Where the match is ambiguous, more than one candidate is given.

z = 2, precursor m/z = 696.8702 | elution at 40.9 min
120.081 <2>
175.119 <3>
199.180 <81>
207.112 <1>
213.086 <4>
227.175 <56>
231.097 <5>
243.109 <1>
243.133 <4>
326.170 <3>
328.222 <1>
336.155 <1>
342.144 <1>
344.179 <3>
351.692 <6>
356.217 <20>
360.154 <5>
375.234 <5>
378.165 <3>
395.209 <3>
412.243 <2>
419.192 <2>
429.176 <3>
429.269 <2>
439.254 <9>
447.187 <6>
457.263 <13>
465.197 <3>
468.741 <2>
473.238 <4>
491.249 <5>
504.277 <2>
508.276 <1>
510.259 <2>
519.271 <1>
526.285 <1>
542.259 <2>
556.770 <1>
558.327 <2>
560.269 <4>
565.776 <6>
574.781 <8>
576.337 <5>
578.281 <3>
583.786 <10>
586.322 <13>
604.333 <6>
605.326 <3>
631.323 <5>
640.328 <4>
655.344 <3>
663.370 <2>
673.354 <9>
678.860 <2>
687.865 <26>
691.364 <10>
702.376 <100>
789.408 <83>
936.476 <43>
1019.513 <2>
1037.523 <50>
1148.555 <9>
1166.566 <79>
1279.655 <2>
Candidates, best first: {"LIETFSPTESLR": "secure"}
PTMs: none
Formula: C62H101N15O21
Calculated monoisotopic mass: 1391.7296 Da
Mass error: -2.7 ppm
Precursor neutral mass: 1391.726 Da
Order not shown by the fragments: S10-L11
Explained peaks:
| m/z | ion |
|---|---|
| 120.081 | F immonium |
| 175.119 | y1 |
| 199.180 | a2 |
| 213.086 | ET-H2O internal |
| 227.175 | b2 |
| 231.097 | ET internal |
| 243.133 | IE internal |
| 326.170 | IET-H2O internal |
| 328.222 | a3 |
| 336.155 | TFS internal |
| 344.179 | IET internal |
| 351.692 | y6^2 |
| 356.217 | b3 |
| 360.154 | ETF-H2O internal |
| 375.234 | y3 |
| 378.165 | ETF internal |
| 395.209 | y7^2 |
| 429.269 | a4 |
| 439.254 | b4-H2O |
| 457.263 | b4 |
| 465.197 | ETFS internal |
| 468.741 | y8^2 |
| 491.249 | IETF internal |
| 504.277 | y4 |
| 510.259 | y9-H2O^2 |
| 519.271 | y9^2 |
| 574.781 | y10-H2O^2 |
| 576.337 | a5 |
| 583.786 | y10^2 |
| 586.322 | b5-H2O |
| 604.333 | b5 |
| 605.326 | y5 |
| 631.323 | y11-H2O^2 |
| 640.328 | y11^2 |
| 663.370 | a6 |
| 673.354 | b6-H2O |
| 687.865 | precursor-H2O^2 |
| 691.364 | b6 |
| 702.376 | y6 |
| 789.408 | y7 |
| 936.476 | y8 |
| 1019.513 | y9-H2O |
| 1037.523 | y9 |
| 1148.555 | y10-H2O |
| 1166.566 | y10 |
| 1279.655 | y11 |

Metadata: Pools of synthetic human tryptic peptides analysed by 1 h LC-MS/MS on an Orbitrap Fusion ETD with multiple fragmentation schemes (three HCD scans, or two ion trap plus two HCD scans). Recorded for this sample: run type: standard. These are HCD spectra. Material: synthetic peptides.